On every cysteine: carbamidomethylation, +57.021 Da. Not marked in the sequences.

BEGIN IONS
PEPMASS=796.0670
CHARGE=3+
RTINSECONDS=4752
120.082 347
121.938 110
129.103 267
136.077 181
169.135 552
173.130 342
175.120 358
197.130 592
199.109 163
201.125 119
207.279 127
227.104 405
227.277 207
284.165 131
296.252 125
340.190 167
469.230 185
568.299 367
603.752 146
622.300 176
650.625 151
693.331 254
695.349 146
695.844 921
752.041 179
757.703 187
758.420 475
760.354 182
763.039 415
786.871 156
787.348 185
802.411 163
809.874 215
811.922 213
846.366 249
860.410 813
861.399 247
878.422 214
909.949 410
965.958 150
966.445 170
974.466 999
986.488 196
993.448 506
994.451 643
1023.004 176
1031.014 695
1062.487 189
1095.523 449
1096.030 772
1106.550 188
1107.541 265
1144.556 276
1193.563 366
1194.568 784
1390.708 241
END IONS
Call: VPEIEVTVEGPNNNNPQTSAVR + a sodium ion in place of a proton (+21.982 Da) (site open) (prob. 40%)
Assignments: 175.120 y1+, 758.420 y7+, 986.488 y9+, 760.354 y14++, 809.874 y15++, 860.410 y16++, 909.949 y17++, 974.466 y18++, 1031.014 y19++, 1095.523 y20++, 763.039 y21+++, 197.130 b2+, 568.299 b5+, 965.958 y18-NH3++, 169.135 a2+, 340.190 int(PEI), 469.230 int(PEIE), 1096.030 y20++ iso1

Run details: The sample under study is from Homo sapiens. Recorded for this sample: material: RNA pull-down eluate; treatment: bait: biotinylated antisense HILPS RNA (control). Proteins were digested with trypsin. The mass spectrometer used was Q Exactive, with HCD as the fragmentation method.